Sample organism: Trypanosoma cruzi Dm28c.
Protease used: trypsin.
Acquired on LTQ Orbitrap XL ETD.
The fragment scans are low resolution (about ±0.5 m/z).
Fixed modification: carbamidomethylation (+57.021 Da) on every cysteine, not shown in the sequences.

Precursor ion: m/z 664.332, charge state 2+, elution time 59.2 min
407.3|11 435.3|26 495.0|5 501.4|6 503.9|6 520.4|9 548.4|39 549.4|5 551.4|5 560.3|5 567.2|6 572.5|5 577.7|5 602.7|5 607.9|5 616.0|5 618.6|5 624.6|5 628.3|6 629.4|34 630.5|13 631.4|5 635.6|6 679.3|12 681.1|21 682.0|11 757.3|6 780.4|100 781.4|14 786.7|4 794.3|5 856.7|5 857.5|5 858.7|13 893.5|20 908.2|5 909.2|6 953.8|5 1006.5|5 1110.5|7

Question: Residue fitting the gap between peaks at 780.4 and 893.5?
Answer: The distance between the peaks is 113.1, which fits the residue mass of leucine or isoleucine (L/I), 113.1.

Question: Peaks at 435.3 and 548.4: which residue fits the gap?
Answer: The separation is 113.1, consistent with leucine or isoleucine (L/I) at residue mass 113.1.

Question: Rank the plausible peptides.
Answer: (pyro)-QPILITDCGEAK
ID confidence: 99%

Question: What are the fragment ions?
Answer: {"407.3": "a4", "435.3": "b4", "503.9": "y9^2", "520.4": "a5", "548.4": "b5", "549.4": "b5 M+1", "560.3": "y10^2", "679.3": "y6", "780.4": "y7", "781.4": "y7 M+1", "893.5": "y8", "1006.5": "y9", "1110.5": "b10"}

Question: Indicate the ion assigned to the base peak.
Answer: The ion observed at m/z 780.4 is y7. It represents the last 7 residues (TDCGEAK), charge 1+.